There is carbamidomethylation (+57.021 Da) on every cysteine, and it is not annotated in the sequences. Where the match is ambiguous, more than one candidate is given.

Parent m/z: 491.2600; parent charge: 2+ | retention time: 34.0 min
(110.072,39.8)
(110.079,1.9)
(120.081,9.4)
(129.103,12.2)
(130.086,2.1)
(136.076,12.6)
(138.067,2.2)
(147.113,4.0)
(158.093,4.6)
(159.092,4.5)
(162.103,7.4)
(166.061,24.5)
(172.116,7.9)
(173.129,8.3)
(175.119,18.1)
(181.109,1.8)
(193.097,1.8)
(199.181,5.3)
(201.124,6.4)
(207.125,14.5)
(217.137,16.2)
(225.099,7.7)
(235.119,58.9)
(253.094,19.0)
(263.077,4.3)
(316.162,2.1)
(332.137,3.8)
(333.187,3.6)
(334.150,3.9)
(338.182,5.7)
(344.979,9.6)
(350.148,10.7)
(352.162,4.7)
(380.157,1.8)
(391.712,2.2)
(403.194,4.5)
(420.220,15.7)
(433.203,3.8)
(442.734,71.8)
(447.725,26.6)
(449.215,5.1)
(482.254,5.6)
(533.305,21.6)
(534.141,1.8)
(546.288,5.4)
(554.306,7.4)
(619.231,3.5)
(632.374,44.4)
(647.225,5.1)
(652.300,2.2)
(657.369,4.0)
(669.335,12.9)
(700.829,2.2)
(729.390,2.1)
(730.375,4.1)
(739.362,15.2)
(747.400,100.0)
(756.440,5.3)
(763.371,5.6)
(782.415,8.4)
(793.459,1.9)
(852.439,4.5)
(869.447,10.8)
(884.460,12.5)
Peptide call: PHDVLSGTR
Match probability: 0.99
Molecular formula: C41H68N14O14
Theoretical neutral mass: 980.5039 Da
Matched intensity: 65%
Backbone bonds with an ion: 7 of 8
Protein match: Putative RNA-binding protein Luc7-like 2 (LUC7L2, Q9Y383)
Residues: 45-53
Organism: Homo sapiens
Observed mass: 980.505 Da
Stretches of unproven order: G7-T8
Identified fragments: y7 (747.40); y8^2 (442.73); b2 (235.12); y6 (632.37); immonium H (110.07); y5 (533.31); HD internal (253.09); y1 (175.12); y4 (420.22); a2 (207.13); y8 (884.46); b3 (350.15); LS-CO internal (173.13); HD-CO internal (225.10); LS internal (201.12); prec-H2O^2 (482.25); b4 (449.22); HDV internal (352.16); y1-NH3 (158.09); y4-NH3 (403.19); y7-NH3 (730.38); b3-H2O (332.14); y3 (333.19); y3-NH3 (316.16); y7-H2O (729.39)

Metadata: Biological source: Homo sapiens. Precursors were fragmented using HCD.